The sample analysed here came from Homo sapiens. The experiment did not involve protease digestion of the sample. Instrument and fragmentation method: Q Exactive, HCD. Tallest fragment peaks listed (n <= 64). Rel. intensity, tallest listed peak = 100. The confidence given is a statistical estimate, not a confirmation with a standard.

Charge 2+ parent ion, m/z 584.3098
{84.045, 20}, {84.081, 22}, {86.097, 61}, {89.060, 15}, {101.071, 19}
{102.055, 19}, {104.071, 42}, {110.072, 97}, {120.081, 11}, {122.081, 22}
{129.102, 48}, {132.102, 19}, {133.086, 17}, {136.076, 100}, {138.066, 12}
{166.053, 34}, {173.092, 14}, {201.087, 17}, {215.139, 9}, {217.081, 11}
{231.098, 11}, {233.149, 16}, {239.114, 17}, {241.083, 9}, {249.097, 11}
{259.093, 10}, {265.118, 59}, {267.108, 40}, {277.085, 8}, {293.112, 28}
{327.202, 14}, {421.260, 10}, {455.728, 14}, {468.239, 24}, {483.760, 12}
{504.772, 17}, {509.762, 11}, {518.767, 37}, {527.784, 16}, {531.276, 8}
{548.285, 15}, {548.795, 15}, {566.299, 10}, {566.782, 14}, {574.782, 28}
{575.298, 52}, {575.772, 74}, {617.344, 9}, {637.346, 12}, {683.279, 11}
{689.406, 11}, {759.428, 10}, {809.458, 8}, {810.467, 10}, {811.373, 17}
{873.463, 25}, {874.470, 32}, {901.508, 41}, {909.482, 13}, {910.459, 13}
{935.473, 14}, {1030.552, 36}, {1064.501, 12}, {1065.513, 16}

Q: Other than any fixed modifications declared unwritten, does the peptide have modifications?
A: Negative.

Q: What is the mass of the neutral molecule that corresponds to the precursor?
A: 1166.605 Da, i.e. (m/z − 1.00728) × 2.

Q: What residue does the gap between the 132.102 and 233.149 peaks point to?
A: The peaks are 101.047 apart, matching threonine (T) with residue mass 101.048.

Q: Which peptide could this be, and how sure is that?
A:
  HETRLPSNTL (0.99)

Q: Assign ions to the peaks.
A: imm. H 110.072; imm. L/I 86.097; precursor-18^2 575.298; y8 901.508; b2 267.108; b9^2 518.767; y9 1030.552; b8^2 468.239; imm. E-18 84.045; y1 132.102; imm. E 102.055; a2 239.114; y2 233.149; b8 935.473; b5 637.346; b2-18 249.097; b9-18^2 509.762; y2-18 215.139; y5 531.276

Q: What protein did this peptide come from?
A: DNA-dependent protein kinase catalytic subunit (PRKDC, P78527), residues 2527 to 2536.